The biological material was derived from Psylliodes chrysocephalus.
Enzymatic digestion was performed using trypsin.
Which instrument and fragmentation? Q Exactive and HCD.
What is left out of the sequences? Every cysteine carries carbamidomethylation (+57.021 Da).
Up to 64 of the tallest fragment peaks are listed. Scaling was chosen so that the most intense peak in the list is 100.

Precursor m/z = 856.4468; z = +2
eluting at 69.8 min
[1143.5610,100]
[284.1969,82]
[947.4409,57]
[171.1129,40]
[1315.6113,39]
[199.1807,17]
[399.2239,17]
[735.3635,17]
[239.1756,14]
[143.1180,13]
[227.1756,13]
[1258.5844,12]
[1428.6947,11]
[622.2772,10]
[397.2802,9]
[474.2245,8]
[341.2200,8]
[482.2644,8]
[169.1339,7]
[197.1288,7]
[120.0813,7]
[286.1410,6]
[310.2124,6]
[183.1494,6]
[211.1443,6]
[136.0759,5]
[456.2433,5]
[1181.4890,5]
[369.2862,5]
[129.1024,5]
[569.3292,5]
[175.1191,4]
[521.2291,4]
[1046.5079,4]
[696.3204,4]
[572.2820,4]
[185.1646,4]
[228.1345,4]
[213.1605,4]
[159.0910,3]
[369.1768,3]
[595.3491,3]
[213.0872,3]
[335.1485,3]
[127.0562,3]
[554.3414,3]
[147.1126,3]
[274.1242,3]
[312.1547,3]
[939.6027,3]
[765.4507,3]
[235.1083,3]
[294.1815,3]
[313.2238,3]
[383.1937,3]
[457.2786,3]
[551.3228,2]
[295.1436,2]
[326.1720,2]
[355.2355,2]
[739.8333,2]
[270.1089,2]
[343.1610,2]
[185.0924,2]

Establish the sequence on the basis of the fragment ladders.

Precursor m/z 856.4468, charge 2+, neutral mass 1710.879 Da.

Stepping through the y ions from the C-terminus, beginning from water plus a proton (19.018):
y1 175.1191: +156.1013 = R
y2 335.1485: +160.0294 = C(+57.02)
y3 521.2291: +186.0806 = W
y4 622.2772: +101.0481 = T
y5 735.3635: +113.0863 = L/I
y7 947.4409: +212.0774 = possibly D + P
y8 1046.5079: +99.0670 = V
y9 1143.5610: +97.0531 = P
y10 1258.5844: +115.0234 = D
y11 1315.6113: +57.0269 = G
y12 1428.6947: +113.0834 = L/I
From the last y ion to the intact peptide (MH+): 283.19 = a gap, left open

Series: b; read from: N-terminus; start: a proton (1.007):
b2 171.1129: +170.1056 = possibly A + V, or G + L/I
b3 284.1969: +113.0840 = L/I
b4 397.2802: +113.0833 = L/I
b6 569.3292: +172.0490 = possibly D + G
b8 765.4507: +196.1215 = possibly P + V

Combined: [gap 170.1056]LLGDPV[gap 212.0774]LTWCR. These steps give only the mass of each gap. Each L may be isoleucine.

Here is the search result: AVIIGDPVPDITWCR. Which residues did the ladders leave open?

AV weighs 170.106, for the gap of 170.1056.
PD weighs 212.080, for the gap of 212.0774.
Calculated mass 1710.876 Da; observed 1710.879 Da.

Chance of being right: 99%
Assigned peaks:
ion	m/z
a2	143.1180
imm. W	159.0910
internal-PV-CO	169.1339
b2	171.1129
y1	175.1191
internal-DP-CO	185.0924
internal-VI-CO	185.1646
internal-PV	197.1288
internal-II-CO	199.1807
internal-DP	213.0872
internal-VI	213.1605
internal-II	227.1756
internal-GDP	270.1089
b3	284.1969
internal-IGD	286.1410
internal-PVP	294.1815
internal-DPV	312.1547
internal-PDI	326.1720
y2	335.1485
internal-GDPV	369.1768
a4	369.2862
internal-IGDP	383.1937
b4	397.2802
internal-IIGD	399.2239
y7^2	474.2245
y3	521.2291
b6-H2O	551.3228
b6	569.3292
y9^2	572.2820
y4	622.2772
y5	735.3635
b8	765.4507
y7	947.4409
y8	1046.5079
y9	1143.5610
y10	1258.5844
y11	1315.6113
y12	1428.6947